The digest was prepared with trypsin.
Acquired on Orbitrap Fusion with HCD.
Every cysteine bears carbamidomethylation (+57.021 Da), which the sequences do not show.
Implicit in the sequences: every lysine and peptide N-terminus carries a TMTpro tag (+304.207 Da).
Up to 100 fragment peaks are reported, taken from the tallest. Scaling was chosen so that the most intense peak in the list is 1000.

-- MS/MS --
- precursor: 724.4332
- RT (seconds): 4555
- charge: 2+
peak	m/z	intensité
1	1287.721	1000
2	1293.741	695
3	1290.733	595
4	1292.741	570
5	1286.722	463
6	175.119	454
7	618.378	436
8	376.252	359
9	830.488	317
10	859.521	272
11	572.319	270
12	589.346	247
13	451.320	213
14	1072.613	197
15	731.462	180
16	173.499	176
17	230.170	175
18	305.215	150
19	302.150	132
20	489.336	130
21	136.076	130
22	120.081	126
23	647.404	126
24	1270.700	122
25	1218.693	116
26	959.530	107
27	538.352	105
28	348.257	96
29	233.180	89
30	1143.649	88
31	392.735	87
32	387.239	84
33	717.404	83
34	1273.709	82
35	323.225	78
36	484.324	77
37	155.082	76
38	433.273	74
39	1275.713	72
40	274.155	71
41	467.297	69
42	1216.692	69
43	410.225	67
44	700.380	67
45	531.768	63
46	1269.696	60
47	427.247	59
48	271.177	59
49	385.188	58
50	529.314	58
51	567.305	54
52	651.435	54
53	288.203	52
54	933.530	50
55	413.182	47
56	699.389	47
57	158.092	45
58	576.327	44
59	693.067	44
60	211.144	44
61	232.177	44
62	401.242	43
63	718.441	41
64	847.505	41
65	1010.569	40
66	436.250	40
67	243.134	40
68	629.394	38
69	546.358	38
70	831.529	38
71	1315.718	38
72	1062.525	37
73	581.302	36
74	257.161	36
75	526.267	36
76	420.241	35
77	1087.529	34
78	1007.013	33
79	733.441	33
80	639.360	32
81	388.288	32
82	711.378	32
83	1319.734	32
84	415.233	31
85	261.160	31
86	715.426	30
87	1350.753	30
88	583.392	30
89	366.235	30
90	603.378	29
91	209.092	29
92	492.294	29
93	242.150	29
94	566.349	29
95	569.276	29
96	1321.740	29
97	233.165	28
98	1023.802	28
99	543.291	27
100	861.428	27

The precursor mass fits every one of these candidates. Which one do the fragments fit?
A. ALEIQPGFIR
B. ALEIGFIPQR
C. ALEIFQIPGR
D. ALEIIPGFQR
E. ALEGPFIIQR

Answer A: ALEIQPGFIR.

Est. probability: 0.99
Fragment annotation:
120.081	immonium F
158.092	y1-NH3
175.119	y1
271.177	y2-NH3
288.203	y2
302.150	internal PGF
305.215	cleaved tag
348.257	a1
376.252	b1
415.233	internal PGFI
489.336	b2
492.294	y4
572.319	y5-NH3
589.346	y5
618.378	b3
700.380	y6-NH3
715.426	prec-H2O++
717.404	y6
731.462	b4
830.488	y7
831.529	a5
859.521	b5
959.530	y8
1072.613	y9